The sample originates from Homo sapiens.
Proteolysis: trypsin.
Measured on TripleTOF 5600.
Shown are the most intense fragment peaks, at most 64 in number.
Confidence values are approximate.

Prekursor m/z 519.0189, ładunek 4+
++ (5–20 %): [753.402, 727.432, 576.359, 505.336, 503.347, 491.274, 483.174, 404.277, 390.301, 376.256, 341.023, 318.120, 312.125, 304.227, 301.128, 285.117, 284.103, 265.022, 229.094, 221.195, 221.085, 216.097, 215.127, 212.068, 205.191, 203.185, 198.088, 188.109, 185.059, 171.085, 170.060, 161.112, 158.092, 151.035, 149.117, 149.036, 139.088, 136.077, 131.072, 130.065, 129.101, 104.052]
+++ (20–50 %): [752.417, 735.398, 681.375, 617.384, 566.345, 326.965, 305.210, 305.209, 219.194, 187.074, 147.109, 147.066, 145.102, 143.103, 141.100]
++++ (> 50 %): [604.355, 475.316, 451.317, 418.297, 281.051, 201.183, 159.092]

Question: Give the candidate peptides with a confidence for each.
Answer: [iTRAQ8plex]-LGEMWNNTAADDK[iTRAQ8plex]
Probability correct: 99%

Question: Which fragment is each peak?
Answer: 451.317 (y1 +K[iTRAQ8plex]); 566.345 (y2 +D); 681.375 (y3 +D); 752.417 (y4 +A); 418.297 (b1 +[iTRAQ8plex]-L); 475.316 (b2 +G); 604.355 (b3 +E); 735.398 (b4 +M); 390.301 (a1); 576.359 (a3); 104.052 (immonium M); 159.092 (immonium W); 305.210 (whole tag)

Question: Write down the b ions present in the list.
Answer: b1, b2, b3 and b4.